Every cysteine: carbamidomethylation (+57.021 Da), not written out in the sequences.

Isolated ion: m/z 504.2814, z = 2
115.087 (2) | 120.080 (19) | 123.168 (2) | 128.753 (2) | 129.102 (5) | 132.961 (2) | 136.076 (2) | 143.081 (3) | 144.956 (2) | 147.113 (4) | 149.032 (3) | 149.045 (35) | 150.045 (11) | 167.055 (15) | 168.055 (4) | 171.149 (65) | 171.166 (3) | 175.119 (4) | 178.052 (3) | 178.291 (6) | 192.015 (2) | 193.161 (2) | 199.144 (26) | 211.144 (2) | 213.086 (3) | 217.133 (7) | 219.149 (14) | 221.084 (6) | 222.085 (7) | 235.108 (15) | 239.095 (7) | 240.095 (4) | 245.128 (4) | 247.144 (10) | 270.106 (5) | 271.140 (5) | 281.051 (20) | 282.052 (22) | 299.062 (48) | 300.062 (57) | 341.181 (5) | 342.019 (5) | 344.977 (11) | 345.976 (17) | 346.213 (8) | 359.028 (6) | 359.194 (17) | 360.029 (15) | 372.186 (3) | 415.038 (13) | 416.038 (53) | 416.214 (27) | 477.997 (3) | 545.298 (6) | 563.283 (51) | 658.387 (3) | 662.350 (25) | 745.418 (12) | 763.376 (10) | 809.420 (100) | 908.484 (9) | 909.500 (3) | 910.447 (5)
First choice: VVFVFGPDK (prob. 0.99)
Mods: none; Error: -0.5 ppm; Intensity explained: 45%; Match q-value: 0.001; Source protein: Peroxiredoxin-6 (PRDX6, P30041); Neutral mass: 1006.548 Da
Peaks accounted for: 120.080: imm F; 129.102: y1-18; 147.113: y1; 171.149: a2; 199.144: b2; 213.086: internal-PD; 219.149: internal-VF-28; 247.144: internal-VF; 270.106: internal-GPD; 341.181: y3-18; 346.213: b3; 359.194: y3; 416.214: y4; 563.283: y5; 662.350: y6; 809.420: y7; 908.484: y8

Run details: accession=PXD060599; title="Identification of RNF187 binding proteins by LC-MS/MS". The material is from Homo sapiens. Recorded for this sample: strain: human spermatogonial stem cell line; material: cell lysate immunoprecipitate; treatment: GFP control (anti-Flag IP); genotype: GFP control plasmid; medium: DMEM/F-12 with 10% FBS; extract: anti-Flag immunoprecipitation, in-gel tryptic digest. Digestion protease: trypsin. Measurements were performed with Orbitrap Fusion Lumos as the instrument. These are deconvoluted peaks, so an ion of higher charge, the precursor included, can appear at its 1+ m/z.